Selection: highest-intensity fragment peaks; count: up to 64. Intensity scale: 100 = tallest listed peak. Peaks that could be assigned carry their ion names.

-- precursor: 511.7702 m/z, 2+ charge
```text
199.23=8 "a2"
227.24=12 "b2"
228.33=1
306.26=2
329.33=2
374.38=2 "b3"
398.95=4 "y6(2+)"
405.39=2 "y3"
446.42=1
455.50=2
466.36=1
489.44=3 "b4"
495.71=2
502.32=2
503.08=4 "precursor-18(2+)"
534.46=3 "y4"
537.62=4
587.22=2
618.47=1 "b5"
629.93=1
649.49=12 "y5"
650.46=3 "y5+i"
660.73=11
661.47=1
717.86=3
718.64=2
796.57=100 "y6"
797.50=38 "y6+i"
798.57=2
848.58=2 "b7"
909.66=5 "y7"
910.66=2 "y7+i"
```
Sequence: ILFDEVMR, confident
Modifications: none
Monoisotopic mass: 1021.5267 Da
Backbone bonds with an ion: 6 of 7
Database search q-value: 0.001
Precursor neutral mass: 1021.526 Da
Specificity: one end was not made by the enzyme
Order not shown by the fragments: V6-M7

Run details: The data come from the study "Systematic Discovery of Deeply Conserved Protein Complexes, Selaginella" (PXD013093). This one is from Selaginella moellendorffii. Sample details: run type: fraction series; material: green tissue; extract: native protein extract, size exclusion chromatography; fraction: SEC fraction 23. The digesting enzyme was trypsin. The mass spectrometer used for acquisition was Orbitrap Fusion Lumos. Low-resolution MS/MS; allow 0.5 m/z on fragment masses.